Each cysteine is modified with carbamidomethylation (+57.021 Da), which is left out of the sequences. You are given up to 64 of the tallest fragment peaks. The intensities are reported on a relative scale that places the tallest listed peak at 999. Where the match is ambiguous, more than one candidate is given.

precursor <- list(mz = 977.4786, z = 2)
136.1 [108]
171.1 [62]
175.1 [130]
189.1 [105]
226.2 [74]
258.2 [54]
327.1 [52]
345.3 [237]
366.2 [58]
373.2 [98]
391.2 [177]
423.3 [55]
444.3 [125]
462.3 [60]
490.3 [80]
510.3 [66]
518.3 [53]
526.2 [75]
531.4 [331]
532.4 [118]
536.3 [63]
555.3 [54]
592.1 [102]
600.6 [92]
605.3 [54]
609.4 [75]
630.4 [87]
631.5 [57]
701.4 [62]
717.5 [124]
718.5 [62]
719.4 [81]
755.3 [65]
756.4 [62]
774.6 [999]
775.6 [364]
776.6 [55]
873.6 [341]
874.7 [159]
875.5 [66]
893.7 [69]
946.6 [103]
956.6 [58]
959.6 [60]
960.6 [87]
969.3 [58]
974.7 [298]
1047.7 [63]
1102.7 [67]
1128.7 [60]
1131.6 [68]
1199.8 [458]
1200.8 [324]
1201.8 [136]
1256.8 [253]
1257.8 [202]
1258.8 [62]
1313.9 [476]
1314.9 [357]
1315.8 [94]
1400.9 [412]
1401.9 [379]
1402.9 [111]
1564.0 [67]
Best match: STSDYSGGPQTVGSVSVGLR, confident, 99%
Modifications: none
Theoretical neutral mass: 1952.9439 Da
Explained intensity: 77%
Bond coverage: 16 of 19
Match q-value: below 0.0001
Protein match: Uncharacterized protein (TGME49_217688, S8FZU9)
Position in protein: 601-620
Precursor neutral mass: 1952.943 Da
Peak assignments: 136.1: immonium Y, 171.1: b_2-18, 175.1: y_1, 189.1: b_2, 258.2: b_3-18, 345.3: y_3, 373.2: b_4-18, 391.2: b_4, 444.3: y_4, 526.2: a_5, 531.4: y_5, 532.4: y_5 13C, 536.3: b_5-18, 600.6: y_12^2+, 630.4: y_6, 717.5: y_7, 718.5: y_7 13C, 755.3: b_8, 774.6: y_8, 775.6: y_8 13C, 873.6: y_9, 874.7: y_9 13C, 956.6: y_10-18, 974.7: y_10, 1102.7: y_11, 1199.8: y_12, 1200.8: y_12 13C, 1256.8: y_13, 1257.8: y_13 13C, 1313.9: y_14, 1314.9: y_14 13C, 1400.9: y_15, 1401.9: y_15 13C, 1564.0: y_16

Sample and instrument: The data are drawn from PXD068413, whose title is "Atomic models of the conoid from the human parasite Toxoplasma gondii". This one is from Toxoplasma gondii. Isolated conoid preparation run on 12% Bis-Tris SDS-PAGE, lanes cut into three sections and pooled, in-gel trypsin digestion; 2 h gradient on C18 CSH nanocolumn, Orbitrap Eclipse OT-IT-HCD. Proteolytic enzyme: trypsin. Source instrument: Orbitrap Eclipse. MS2 resolution: low (0.5 m/z tolerance).